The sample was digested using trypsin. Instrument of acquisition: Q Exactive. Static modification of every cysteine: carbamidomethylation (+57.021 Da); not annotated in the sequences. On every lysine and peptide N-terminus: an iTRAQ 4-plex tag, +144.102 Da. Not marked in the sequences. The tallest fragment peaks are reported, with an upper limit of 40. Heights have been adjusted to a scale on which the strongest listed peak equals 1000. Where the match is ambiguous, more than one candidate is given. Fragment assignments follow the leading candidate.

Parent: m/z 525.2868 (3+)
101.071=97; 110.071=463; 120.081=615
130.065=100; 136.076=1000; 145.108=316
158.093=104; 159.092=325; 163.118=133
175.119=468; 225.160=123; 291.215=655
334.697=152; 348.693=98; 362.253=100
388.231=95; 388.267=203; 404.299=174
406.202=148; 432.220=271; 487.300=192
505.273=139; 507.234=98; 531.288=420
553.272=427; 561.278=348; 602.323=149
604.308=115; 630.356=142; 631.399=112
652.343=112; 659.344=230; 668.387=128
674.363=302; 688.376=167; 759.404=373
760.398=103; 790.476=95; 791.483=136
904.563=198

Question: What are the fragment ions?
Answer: immonium Q = 101.07; intact tag = 145.11; y1-17 = 158.09; immonium W = 159.09; y1 = 175.12; y5 = 505.27; b3 = 561.28; y6 = 602.32; y7 = 659.34; b4 = 674.36

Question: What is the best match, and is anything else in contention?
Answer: WTELLQGPSAATR
How sure: 99%
Also possible: none

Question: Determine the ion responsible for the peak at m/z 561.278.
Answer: m/z 561.278 is due to b3, that is, the first 3 residues (WTE), charge 1+.